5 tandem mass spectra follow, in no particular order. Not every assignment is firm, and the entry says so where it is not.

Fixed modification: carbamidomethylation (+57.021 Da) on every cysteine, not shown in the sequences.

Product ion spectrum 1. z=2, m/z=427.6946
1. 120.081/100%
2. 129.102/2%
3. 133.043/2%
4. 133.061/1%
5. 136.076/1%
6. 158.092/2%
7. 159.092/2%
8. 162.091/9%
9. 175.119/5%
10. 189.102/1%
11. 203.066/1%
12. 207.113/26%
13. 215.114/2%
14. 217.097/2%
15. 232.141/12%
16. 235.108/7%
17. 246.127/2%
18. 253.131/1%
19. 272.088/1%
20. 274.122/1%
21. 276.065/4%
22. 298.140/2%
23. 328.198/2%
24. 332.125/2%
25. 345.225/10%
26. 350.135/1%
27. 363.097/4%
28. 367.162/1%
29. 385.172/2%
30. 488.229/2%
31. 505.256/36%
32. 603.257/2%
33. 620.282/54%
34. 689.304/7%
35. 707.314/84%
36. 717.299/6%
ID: FSDCIGR 99%
Monoisotopic mass: 853.3752 Da | Bonds covered: 6 of 6 | Measured neutral mass: 853.375 Da
Peak assignments:
1. 120.081/100% imm F
2. 129.102/2% unknown
3. 133.043/2% imm C(cam)
4. 133.061/1% unknown
5. 136.076/1% unknown
6. 158.092/2% y(1)-NH3+
7. 159.092/2% unknown
8. 162.091/9% unknown
9. 175.119/5% y(1)+
10. 189.102/1% unknown
11. 203.066/1% int. SD
12. 207.113/26% a(2)+
13. 215.114/2% y(2)-NH3+
14. 217.097/2% b(2)-H2O+
15. 232.141/12% y(2)+
16. 235.108/7% b(2)+
17. 246.127/2% int. CI-CO
18. 253.131/1% y(4)++
19. 272.088/1% unknown
20. 274.122/1% int. CI
21. 276.065/4% int. DC
22. 298.140/2% unknown
23. 328.198/2% y(3)-NH3+
24. 332.125/2% b(3)-H2O+
25. 345.225/10% y(3)+
26. 350.135/1% b(3)+
27. 363.097/4% int. SDC
28. 367.162/1% unknown
29. 385.172/2% unknown
30. 488.229/2% y(4)-NH3+
31. 505.256/36% y(4)+
32. 603.257/2% y(5)-NH3+
33. 620.282/54% y(5)+
34. 689.304/7% y(6)-H2O+
35. 707.314/84% y(6)+
36. 717.299/6% unknown

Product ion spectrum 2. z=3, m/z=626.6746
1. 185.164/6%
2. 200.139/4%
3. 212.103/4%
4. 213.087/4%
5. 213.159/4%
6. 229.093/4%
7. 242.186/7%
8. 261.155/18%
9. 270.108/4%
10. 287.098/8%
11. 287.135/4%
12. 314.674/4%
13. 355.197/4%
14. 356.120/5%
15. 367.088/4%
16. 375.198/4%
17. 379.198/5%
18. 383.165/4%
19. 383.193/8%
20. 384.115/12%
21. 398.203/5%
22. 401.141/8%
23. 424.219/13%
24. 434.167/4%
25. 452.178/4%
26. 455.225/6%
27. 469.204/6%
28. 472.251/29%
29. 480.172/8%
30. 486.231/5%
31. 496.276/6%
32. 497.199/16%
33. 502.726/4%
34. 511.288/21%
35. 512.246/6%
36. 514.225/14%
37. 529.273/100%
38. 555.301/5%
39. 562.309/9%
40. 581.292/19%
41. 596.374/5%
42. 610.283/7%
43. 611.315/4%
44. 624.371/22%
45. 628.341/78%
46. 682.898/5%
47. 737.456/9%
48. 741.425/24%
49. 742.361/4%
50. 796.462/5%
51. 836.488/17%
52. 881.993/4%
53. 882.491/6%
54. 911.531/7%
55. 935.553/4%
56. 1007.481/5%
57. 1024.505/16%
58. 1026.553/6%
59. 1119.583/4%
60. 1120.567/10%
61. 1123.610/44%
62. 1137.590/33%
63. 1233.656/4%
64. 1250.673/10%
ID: N(+0.98)GNNILKPDGLLVGPNNK 60%; NGN(+0.98)NILKPDGLLVGPNNK 35%
Too few site-determining ions to place the modification firmly.
Measured neutral mass: 1877.002 Da
Peak assignments (top candidate):
1. 185.164/6% int. LV-CO
2. 200.139/4% unknown
3. 212.103/4% int. PN
4. 213.087/4% int. PD
5. 213.159/4% int. LV
6. 229.093/4% int. NN
7. 242.186/7% int. LK
8. 261.155/18% y(2)+
9. 270.108/4% int. PDG
10. 287.098/8% b(3)+
11. 287.135/4% unknown
12. 314.674/4% y(6)++
13. 355.197/4% unknown
14. 356.120/5% unknown
15. 367.088/4% unknown
16. 375.198/4% y(3)+
17. 379.198/5% unknown
18. 383.165/4% int. GPNN
19. 383.193/8% int. PDGL
20. 384.115/12% b(4)-NH3+
21. 398.203/5% int. KPDG
22. 401.141/8% b(4)+
23. 424.219/13% unknown
24. 434.167/4% unknown
25. 452.178/4% unknown
26. 455.225/6% y(4)-NH3+
27. 469.204/6% unknown
28. 472.251/29% y(4)+
29. 480.172/8% unknown
30. 486.231/5% a(5)+
31. 496.276/6% int. PDGLL
32. 497.199/16% b(5)-NH3+
33. 502.726/4% unknown
34. 511.288/21% unknown
35. 512.246/6% y(5)-NH3+
36. 514.225/14% b(5)+
37. 529.273/100% y(5)+
38. 555.301/5% unknown
39. 562.309/9% y(11)++
40. 581.292/19% unknown
41. 596.374/5% unknown
42. 610.283/7% b(6)-NH3+
43. 611.315/4% y(6)-NH3+
44. 624.371/22% unknown
45. 628.341/78% y(6)+
46. 682.898/5% y(13)++
47. 737.456/9% unknown
48. 741.425/24% y(7)+
49. 742.361/4% unknown
50. 796.462/5% y(15)++
51. 836.488/17% unknown
52. 881.993/4% y(17)++
53. 882.491/6% y(17)++ iso1
54. 911.531/7% y(9)+
55. 935.553/4% unknown
56. 1007.481/5% b(10)-NH3+
57. 1024.505/16% b(10)+
58. 1026.553/6% y(10)+
59. 1119.583/4% b(11)-H2O+
60. 1120.567/10% b(11)-NH3+
61. 1123.610/44% y(11)+
62. 1137.590/33% b(11)+
63. 1233.656/4% b(12)-NH3+
64. 1250.673/10% b(12)+

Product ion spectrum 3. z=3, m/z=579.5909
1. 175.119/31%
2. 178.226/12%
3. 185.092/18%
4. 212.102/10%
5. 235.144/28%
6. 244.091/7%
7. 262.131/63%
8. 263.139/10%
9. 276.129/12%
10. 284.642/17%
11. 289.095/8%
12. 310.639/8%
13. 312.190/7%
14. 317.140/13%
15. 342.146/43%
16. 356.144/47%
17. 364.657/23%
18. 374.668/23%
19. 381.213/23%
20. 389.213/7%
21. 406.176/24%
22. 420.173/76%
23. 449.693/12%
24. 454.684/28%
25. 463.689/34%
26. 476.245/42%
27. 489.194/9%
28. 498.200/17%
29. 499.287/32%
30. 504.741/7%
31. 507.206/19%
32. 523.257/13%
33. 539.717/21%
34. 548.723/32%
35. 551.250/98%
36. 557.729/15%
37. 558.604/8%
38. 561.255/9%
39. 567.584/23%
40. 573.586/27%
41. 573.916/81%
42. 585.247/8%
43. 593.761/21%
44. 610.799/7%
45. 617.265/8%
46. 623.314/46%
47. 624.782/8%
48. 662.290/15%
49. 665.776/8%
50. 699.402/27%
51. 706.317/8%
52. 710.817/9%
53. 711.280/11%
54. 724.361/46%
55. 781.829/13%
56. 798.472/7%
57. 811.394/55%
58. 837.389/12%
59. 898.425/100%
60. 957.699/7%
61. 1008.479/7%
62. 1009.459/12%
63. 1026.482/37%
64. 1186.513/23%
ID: RCPHCQSSTFSVDR 99%
Monoisotopic mass: 1735.7519 Da | Bonds covered: 11 of 13 | Measured neutral mass: 1735.751 Da
Peak assignments:
1. 175.119/31% y(1)+
2. 178.226/12% unknown
3. 185.092/18% unknown
4. 212.102/10% unknown
5. 235.144/28% unknown
6. 244.091/7% unknown
7. 262.131/63% unknown
8. 263.139/10% unknown
9. 276.129/12% b(4)++
10. 284.642/17% unknown
11. 289.095/8% int. CQ
12. 310.639/8% unknown
13. 312.190/7% unknown
14. 317.140/13% b(2)+
15. 342.146/43% unknown
16. 356.144/47% b(5)++
17. 364.657/23% unknown
18. 374.668/23% unknown
19. 381.213/23% unknown
20. 389.213/7% y(3)+
21. 406.176/24% unknown
22. 420.173/76% b(6)++
23. 449.693/12% unknown
24. 454.684/28% b(7)-H2O++
25. 463.689/34% b(7)++
26. 476.245/42% y(4)+
27. 489.194/9% unknown
28. 498.200/17% b(8)-H2O++
29. 499.287/32% unknown
30. 504.741/7% y(9)-H2O++
31. 507.206/19% b(8)++
32. 523.257/13% a(4)+
33. 539.717/21% unknown
34. 548.723/32% b(9)-H2O++
35. 551.250/98% b(4)+
36. 557.729/15% b(9)++
37. 558.604/8% unknown
38. 561.255/9% unknown
39. 567.584/23% unknown
40. 573.586/27% precursor-H2O+++
41. 573.916/81% precursor-NH3+++
42. 585.247/8% y(10)-NH3++
43. 593.761/21% y(10)++
44. 610.799/7% unknown
45. 617.265/8% unknown
46. 623.314/46% y(5)+
47. 624.782/8% unknown
48. 662.290/15% y(11)++
49. 665.776/8% b(11)-H2O++
50. 699.402/27% unknown
51. 706.317/8% unknown
52. 710.817/9% y(12)++
53. 711.280/11% b(5)+
54. 724.361/46% y(6)+
55. 781.829/13% b(13)++
56. 798.472/7% unknown
57. 811.394/55% y(7)+
58. 837.389/12% unknown
59. 898.425/100% y(8)+
60. 957.699/7% unknown
61. 1008.479/7% y(9)-H2O+
62. 1009.459/12% y(9)-NH3+
63. 1026.482/37% y(9)+
64. 1186.513/23% y(10)+

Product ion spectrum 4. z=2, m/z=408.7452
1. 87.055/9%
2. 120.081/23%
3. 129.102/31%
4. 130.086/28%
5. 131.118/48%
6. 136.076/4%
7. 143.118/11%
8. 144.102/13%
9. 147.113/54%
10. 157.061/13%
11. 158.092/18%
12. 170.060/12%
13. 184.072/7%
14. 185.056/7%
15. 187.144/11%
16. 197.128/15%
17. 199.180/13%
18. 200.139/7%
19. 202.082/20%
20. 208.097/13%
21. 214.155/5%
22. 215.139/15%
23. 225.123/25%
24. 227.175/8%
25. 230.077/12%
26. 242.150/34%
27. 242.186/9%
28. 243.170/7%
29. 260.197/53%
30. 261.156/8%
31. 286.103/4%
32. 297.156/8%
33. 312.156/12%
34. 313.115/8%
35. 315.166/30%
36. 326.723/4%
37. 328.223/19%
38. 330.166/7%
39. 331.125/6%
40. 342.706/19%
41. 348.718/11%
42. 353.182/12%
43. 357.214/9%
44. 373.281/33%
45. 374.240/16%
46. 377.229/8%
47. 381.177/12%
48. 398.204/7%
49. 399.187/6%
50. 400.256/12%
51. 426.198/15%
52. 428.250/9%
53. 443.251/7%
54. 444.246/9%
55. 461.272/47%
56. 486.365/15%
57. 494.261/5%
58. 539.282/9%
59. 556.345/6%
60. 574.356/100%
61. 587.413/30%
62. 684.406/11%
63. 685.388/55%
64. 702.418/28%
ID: LQLSNLK isolated at M+1 85%
Monoisotopic mass: 814.4913 Da | Bonds covered: 6 of 6 | Measured neutral mass: 815.476 Da (M+1 peak)
Peak assignments:
1. 87.055/9% imm N
2. 120.081/23% unknown
3. 129.102/31% y(1)-H2O+
4. 130.086/28% y(1)-NH3+
5. 131.118/48% unknown
6. 136.076/4% unknown
7. 143.118/11% unknown
8. 144.102/13% unknown
9. 147.113/54% y(1)+
10. 157.061/13% unknown
11. 158.092/18% unknown
12. 170.060/12% unknown
13. 184.072/7% int. SN-H2O
14. 185.056/7% unknown
15. 187.144/11% unknown
16. 197.128/15% unknown
17. 199.180/13% unknown
18. 200.139/7% unknown
19. 202.082/20% int. SN
20. 208.097/13% unknown
21. 214.155/5% a(2)+
22. 215.139/15% unknown
23. 225.123/25% b(2)-NH3+
24. 227.175/8% unknown
25. 230.077/12% unknown
26. 242.150/34% b(2)+
27. 242.186/9% y(2)-H2O+
28. 243.170/7% y(2)-NH3+
29. 260.197/53% y(2)+
30. 261.156/8% unknown
31. 286.103/4% unknown
32. 297.156/8% int. LSN-H2O
33. 312.156/12% unknown
34. 313.115/8% unknown
35. 315.166/30% int. LSN
36. 326.723/4% unknown
37. 328.223/19% unknown
38. 330.166/7% unknown
39. 331.125/6% unknown
40. 342.706/19% y(6)-H2O++
41. 348.718/11% unknown
42. 353.182/12% unknown
43. 357.214/9% y(3)-NH3+
44. 373.281/33% unknown
45. 374.240/16% y(3)+
46. 377.229/8% unknown
47. 381.177/12% unknown
48. 398.204/7% unknown
49. 399.187/6% unknown
50. 400.256/12% unknown
51. 426.198/15% unknown
52. 428.250/9% int. LSNL
53. 443.251/7% unknown
54. 444.246/9% y(4)-NH3+
55. 461.272/47% y(4)+
56. 486.365/15% unknown
57. 494.261/5% unknown
58. 539.282/9% b(5)-NH3+
59. 556.345/6% y(5)-H2O+
60. 574.356/100% y(5)+
61. 587.413/30% unknown
62. 684.406/11% y(6)-H2O+
63. 685.388/55% y(6)-NH3+
64. 702.418/28% y(6)+

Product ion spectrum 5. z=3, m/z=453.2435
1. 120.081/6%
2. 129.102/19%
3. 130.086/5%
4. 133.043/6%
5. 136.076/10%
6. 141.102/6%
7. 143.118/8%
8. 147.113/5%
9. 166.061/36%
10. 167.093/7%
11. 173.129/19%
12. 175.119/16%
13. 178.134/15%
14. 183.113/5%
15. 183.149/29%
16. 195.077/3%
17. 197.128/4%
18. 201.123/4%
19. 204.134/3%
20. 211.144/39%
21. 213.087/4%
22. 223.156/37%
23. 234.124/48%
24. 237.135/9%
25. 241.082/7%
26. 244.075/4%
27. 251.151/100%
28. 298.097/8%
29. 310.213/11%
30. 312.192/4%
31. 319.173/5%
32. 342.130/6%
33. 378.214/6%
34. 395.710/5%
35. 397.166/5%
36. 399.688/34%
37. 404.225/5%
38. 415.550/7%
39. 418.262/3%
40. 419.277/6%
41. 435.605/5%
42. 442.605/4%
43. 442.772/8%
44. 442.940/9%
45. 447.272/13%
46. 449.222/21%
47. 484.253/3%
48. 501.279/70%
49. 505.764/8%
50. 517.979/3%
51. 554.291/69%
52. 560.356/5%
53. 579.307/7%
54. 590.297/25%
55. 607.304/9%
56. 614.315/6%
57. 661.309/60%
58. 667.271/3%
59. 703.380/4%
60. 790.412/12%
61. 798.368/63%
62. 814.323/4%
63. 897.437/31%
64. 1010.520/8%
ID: LHPLVHCPTQR 99%
Monoisotopic mass: 1356.7085 Da | Bonds covered: 9 of 10 | Measured neutral mass: 1356.709 Da
Peak assignments:
1. 120.081/6% unknown
2. 129.102/19% unknown
3. 130.086/5% unknown
4. 133.043/6% imm C(cam)
5. 136.076/10% unknown
6. 141.102/6% unknown
7. 143.118/8% unknown
8. 147.113/5% unknown
9. 166.061/36% unknown
10. 167.093/7% unknown
11. 173.129/19% unknown
12. 175.119/16% y(1)+
13. 178.134/15% unknown
14. 183.113/5% unknown
15. 183.149/29% int. PL-CO
16. 195.077/3% unknown
17. 197.128/4% unknown
18. 201.123/4% unknown
19. 204.134/3% unknown
20. 211.144/39% int. PL
21. 213.087/4% unknown
22. 223.156/37% a(2)+
23. 234.124/48% unknown
24. 237.135/9% int. VH
25. 241.082/7% unknown
26. 244.075/4% unknown
27. 251.151/100% b(2)+
28. 298.097/8% int. HC
29. 310.213/11% int. PLV
30. 312.192/4% unknown
31. 319.173/5% unknown
32. 342.130/6% unknown
33. 378.214/6% unknown
34. 395.710/5% unknown
35. 397.166/5% int. VHC
36. 399.688/34% y(6)++
37. 404.225/5% y(3)+
38. 415.550/7% y(10)+++
39. 418.262/3% unknown
40. 419.277/6% unknown
41. 435.605/5% unknown
42. 442.605/4% unknown
43. 442.772/8% unknown
44. 442.940/9% unknown
45. 447.272/13% int. HPLV
46. 449.222/21% y(7)++
47. 484.253/3% y(4)-NH3+
48. 501.279/70% y(4)+
49. 505.764/8% y(8)++
50. 517.979/3% unknown
51. 554.291/69% y(9)++
52. 560.356/5% b(5)+
53. 579.307/7% unknown
54. 590.297/25% unknown
55. 607.304/9% int. PLVHC
56. 614.315/6% unknown
57. 661.309/60% y(5)+
58. 667.271/3% unknown
59. 703.380/4% unknown
60. 790.412/12% unknown
61. 798.368/63% y(6)+
62. 814.323/4% unknown
63. 897.437/31% y(7)+
64. 1010.520/8% y(8)+

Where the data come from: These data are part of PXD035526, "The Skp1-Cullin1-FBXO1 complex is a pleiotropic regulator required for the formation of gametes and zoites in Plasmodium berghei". Organism(s): Plasmodium berghei anka.